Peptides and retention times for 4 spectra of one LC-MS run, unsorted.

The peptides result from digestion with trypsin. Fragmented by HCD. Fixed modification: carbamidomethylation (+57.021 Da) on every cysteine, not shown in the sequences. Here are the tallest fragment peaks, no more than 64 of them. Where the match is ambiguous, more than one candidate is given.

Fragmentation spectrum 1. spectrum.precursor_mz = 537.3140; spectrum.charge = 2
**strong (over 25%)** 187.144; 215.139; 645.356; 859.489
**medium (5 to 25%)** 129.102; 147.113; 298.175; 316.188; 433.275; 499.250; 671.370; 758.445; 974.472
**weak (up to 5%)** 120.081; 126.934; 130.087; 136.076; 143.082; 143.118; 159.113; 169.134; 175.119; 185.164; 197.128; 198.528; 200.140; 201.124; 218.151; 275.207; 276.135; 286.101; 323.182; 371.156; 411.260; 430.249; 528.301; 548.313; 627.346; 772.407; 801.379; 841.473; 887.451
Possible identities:
1. TITLPDGTKK [99%]
Annotation: y1 +K at 147.113; y2 +K at 275.207; y4 +GT at 433.275; y6 +PD at 645.356; y6^2 at 323.182; y7 +L at 758.445; y8 +T at 859.489; y8^2 at 430.249; b2 +TI at 215.139; b3 +T at 316.188; y1-18 at 129.102; y1-17 at 130.087; y6-18 at 627.346; y8-18 at 841.473; b2-18 at 197.128; b3-18 at 298.175; b4-18 at 411.260; a2 at 187.144; int(PDGT) at 371.156; int(PDGTK) at 499.250
Recorded at 14.2 min

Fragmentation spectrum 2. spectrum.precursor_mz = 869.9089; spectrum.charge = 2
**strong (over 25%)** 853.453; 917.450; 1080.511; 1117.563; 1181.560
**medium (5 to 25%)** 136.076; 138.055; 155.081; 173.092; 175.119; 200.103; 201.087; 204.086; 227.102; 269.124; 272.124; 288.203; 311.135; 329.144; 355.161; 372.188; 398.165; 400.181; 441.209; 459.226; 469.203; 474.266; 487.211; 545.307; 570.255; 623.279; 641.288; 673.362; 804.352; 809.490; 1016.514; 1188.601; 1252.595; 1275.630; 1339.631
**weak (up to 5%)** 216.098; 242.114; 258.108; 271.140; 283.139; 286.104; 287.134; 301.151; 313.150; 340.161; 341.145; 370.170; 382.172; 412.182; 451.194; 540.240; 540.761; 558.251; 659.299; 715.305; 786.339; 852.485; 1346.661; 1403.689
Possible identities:
1. AEAGASATYPM(ox)QAGEIR [99%]
Annotation: y1 +R at 175.119; y2 +I at 288.203; y4 +GE at 474.266; y5 +A at 545.307; y6 +Q at 673.362; y8 +PM(ox) at 917.450; y8^2 at 459.226; y9 +Y at 1080.511; y9^2 at 540.761; y10 +T at 1181.560; y11 +A at 1252.595; y12 +S at 1339.631; b2 +AE at 201.087; b3 +A at 272.124; b4 +G at 329.144; b5 +A at 400.181; b6 +S at 487.211; b7 +A at 558.251; b8 +T at 659.299; y8-64 at 853.453; y9-64 at 1016.514; y10-64 at 1117.563; y11-64 at 1188.601; y12-64 at 1275.630; y13-64 at 1346.661; y14-64 at 1403.689; b4-18 at 311.135; b5-18 at 382.172; b6-18 at 469.203; b7-18 at 540.240; b8-18 at 641.288; b9-18 at 804.352; a2 at 173.092; a4 at 301.151; a5 at 372.188; int(QA) at 200.103; int(GAS) at 216.098; int(EAG) at 258.108; int(AGAS) at 287.134; immonium Y at 136.076
Recorded at 21.2 min

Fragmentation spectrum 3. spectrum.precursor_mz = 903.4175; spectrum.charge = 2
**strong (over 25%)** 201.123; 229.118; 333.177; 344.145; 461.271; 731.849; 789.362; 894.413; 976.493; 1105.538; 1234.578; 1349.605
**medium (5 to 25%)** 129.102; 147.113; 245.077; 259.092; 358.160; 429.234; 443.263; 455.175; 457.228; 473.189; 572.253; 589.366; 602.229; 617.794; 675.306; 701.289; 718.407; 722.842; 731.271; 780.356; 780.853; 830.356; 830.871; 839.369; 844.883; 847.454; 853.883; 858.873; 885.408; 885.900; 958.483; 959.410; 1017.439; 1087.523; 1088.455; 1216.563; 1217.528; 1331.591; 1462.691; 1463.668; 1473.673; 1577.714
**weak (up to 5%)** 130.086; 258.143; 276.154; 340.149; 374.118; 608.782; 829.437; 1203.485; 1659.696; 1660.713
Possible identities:
1. VEDLDEEEEEKKGEK [99%]
Annotation: y1 +K at 147.113; y2 +E at 276.154; y3 +G at 333.177; y4 +K at 461.271; y5 +K at 589.366; y6 +E at 718.407; y7 +E at 847.454; y8 +E at 976.493; y9 +E at 1105.538; y10 +E at 1234.578; y10^2 at 617.794; y11 +D at 1349.605; y11^2 at 675.306; y12 +L at 1462.691; y12^2 at 731.849; y13 +D at 1577.714; y13^2 at 789.362; y14^2 +E at 853.883; b2 +VE at 229.118; b3 +D at 344.145; b4 +L at 457.228; b5 +D at 572.253; y1-18 at 129.102; y1-17 at 130.086; y2-18 at 258.143; y4-18 at 443.263; y7-18 at 829.437; y8-18 at 958.483; y9-18 at 1087.523; y10-18 at 1216.563; y10-18^2 at 608.782; y11-18 at 1331.591; y12-18^2 at 722.842; y13-18^2 at 780.356; y13-17^2 at 780.853; y14-18^2 at 844.883; a2 at 201.123; a4 at 429.234; parent-18^2 at 894.413; int(ED) at 245.077; int(EE) at 259.092; int(EDL-18) at 340.149; int(EDL) at 358.160; int(DEE) at 374.118; int(EDLD) at 473.189
Recorded at 4.9 min

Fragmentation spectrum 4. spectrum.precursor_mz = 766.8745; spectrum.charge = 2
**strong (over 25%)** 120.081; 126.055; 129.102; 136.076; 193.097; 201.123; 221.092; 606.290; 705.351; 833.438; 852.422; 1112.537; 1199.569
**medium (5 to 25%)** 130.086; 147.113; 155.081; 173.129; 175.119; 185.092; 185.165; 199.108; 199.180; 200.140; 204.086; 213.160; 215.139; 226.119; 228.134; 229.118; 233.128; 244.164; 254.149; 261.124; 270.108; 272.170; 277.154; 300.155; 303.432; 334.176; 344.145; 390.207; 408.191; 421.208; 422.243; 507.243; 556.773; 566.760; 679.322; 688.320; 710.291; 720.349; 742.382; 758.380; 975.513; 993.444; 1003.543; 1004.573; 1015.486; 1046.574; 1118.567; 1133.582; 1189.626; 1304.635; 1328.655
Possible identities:
1. GYISPYFVTDSQR [99%]
Annotation: y1 +R at 175.119; y3 +SQ at 390.207; y5 +TD at 606.290; y6 +V at 705.351; y7 +F at 852.422; y8 +Y at 1015.486; y9 +P at 1112.537; y9^2 at 556.773; y10 +S at 1199.569; b2 +GY at 221.092; b3 +I at 334.176; b4 +S at 421.208; y6-17 at 688.320; a2 at 193.097; int(IS-28) at 173.129; int(SP) at 185.092; int(IS) at 201.123; int(PY-28) at 233.128; int(PY) at 261.124; int(YI) at 277.154; int(PYF) at 408.191; immonium F at 120.081; immonium Y at 136.076
Recorded at 45.8 min